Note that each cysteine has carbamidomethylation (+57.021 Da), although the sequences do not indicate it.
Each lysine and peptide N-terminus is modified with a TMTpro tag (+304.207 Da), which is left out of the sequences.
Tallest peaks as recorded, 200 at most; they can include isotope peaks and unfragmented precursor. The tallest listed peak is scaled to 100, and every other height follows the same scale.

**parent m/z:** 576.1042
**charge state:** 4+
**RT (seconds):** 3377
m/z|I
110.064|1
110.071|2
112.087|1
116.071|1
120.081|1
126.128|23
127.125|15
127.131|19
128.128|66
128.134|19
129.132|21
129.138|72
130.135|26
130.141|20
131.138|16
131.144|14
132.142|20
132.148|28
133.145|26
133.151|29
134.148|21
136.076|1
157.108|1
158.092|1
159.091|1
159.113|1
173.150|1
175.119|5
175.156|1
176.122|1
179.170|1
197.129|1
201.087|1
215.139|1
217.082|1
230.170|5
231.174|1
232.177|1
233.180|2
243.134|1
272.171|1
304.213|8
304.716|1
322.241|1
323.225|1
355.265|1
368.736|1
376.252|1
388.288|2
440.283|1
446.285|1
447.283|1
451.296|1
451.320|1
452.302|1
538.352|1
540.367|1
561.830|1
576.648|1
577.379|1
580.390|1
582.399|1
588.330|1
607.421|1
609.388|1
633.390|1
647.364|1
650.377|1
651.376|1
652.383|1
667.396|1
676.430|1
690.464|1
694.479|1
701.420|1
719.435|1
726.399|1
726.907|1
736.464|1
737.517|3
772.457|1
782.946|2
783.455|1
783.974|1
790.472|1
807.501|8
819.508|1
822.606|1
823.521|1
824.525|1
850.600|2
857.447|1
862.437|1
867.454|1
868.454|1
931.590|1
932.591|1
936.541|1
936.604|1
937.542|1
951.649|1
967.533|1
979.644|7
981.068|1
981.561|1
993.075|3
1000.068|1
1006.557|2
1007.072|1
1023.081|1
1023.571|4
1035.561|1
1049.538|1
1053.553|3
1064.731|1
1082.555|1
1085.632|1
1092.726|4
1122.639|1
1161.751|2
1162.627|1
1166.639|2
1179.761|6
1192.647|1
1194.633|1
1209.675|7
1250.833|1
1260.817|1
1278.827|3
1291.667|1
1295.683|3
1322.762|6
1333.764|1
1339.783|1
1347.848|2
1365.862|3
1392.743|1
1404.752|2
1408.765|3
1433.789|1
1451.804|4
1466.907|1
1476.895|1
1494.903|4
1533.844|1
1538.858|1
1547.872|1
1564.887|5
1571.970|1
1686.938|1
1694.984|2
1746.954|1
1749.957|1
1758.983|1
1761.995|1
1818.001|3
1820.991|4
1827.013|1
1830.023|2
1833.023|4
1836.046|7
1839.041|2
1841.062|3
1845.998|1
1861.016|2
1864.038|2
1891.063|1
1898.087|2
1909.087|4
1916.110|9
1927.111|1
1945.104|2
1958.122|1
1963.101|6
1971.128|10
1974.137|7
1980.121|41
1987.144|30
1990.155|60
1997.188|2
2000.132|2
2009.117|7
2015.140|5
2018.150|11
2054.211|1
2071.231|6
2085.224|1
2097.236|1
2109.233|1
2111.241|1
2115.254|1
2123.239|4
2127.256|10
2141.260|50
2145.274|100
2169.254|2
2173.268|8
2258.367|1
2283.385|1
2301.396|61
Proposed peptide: KIEISVSEAEKR
Reliability: 0.99
Monoisotopic mass: 2300.3885 Da | Error: -0.4 ppm | Intensity explained: 55%
Peak assignments:
ion	m/z
y1	175.119
y2	607.421
y2(2+)	304.213
y3	736.464
y3(2+)	368.736
y4	807.501
y5	936.541
y6	1023.571
y7	1122.639
y7(2+)	561.830
y8	1209.675
y9	1322.762
y10	1451.804
y10(2+)	726.399
y11	1564.887
y11(2+)	782.946
b1	737.517
b2	850.600
b3	979.644
b4	1092.726
b5	1179.761
b6	1278.827
b7	1365.862
b8	1494.903
b10	1694.984
y1-H2O	157.108
y1-NH3	158.092
y3-NH3	719.435
y4-NH3	790.472
y6-NH3	1006.557
y8-NH3	1192.647
y10-H2O	1433.789
y11-NH3	1547.872
b4-NH3(2+)	538.352
b5-H2O	1161.751
b6-H2O	1260.817
b7-H2O	1347.848
b8-H2O	1476.895
a2	822.606
a3	951.649
a4	1064.731
a6	1250.833
a8	1466.907
precursor	2301.396
R-NH3 immonium	112.087
reporter	126.128
reporter	127.125
reporter	127.131
reporter	128.128
reporter	128.134
reporter	129.132
reporter	129.138
reporter	130.135
reporter	130.141
reporter	131.138
reporter	131.144
reporter	132.142
reporter	132.148
reporter	133.145
reporter	133.151
reporter	134.148
y1+i	176.122
y2(2+)+i	304.716
y10(2+)+i	726.907
y11(2+)+i	783.455
y5+i	937.542

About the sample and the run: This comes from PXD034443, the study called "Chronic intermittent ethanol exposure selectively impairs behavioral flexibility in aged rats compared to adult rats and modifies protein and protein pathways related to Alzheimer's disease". Sample organism: Rattus norvegicus. Peptides were generated by digestion with trypsin. Data acquired on Q Exactive HF.